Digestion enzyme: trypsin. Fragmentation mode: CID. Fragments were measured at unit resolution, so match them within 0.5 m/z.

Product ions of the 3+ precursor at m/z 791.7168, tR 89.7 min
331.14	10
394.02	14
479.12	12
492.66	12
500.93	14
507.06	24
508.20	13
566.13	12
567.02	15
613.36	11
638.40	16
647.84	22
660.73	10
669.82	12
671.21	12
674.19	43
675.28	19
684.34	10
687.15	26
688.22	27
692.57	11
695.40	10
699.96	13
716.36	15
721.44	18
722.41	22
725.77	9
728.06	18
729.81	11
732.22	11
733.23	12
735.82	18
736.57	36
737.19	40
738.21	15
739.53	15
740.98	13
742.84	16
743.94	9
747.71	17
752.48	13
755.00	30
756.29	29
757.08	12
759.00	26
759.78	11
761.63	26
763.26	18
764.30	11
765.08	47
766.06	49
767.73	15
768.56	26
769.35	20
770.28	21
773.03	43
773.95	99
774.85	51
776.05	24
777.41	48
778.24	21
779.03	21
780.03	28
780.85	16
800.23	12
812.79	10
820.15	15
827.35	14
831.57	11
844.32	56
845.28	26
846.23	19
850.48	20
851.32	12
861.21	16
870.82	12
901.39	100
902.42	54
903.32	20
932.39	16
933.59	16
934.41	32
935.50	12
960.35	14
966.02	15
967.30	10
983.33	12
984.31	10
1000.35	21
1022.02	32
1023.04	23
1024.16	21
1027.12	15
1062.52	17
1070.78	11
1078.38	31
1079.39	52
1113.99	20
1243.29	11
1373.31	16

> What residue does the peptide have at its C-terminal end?
The residue is lysine (K).

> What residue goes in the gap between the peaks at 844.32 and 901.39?
Between the peaks lies a gap of 57.07, matching glycine (G), for which the residue mass is 57.02.

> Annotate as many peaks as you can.
ion	m/z
y3 +IAK	331.14
y6 +DEV	674.19
y8 +GI	844.32
y9 +G	901.39
y10 +V	1000.35
y10++	500.93
y11++ +M	566.13
y12++ +Y	647.84
y13++ +F	721.44
y17++	934.41
b3 +YDD	394.02
b4 +L	507.06
b6 +PE	733.23
b7 +Q	861.21
b8 +A	932.39
b9 +F	1079.39
b11++ +YM	687.15
b12++ +V	737.19
b13++ +G	765.08
b15++ +GI	850.48
b18++ +DEV	1022.02
b19++ +I	1078.38
b20++ +A	1113.99
y8-NH3	827.35
y6 isotope	675.28
y8 isotope	845.28
y9 isotope	902.42

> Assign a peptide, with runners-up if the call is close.
YDDLPEQAFYMVGGIDEVIAK
Assignment confidence: almost certain

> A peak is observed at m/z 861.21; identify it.
The peak at m/z 861.21 is assigned to b7, which represents the first 7 residues (YDDLPEQ), charge 1+.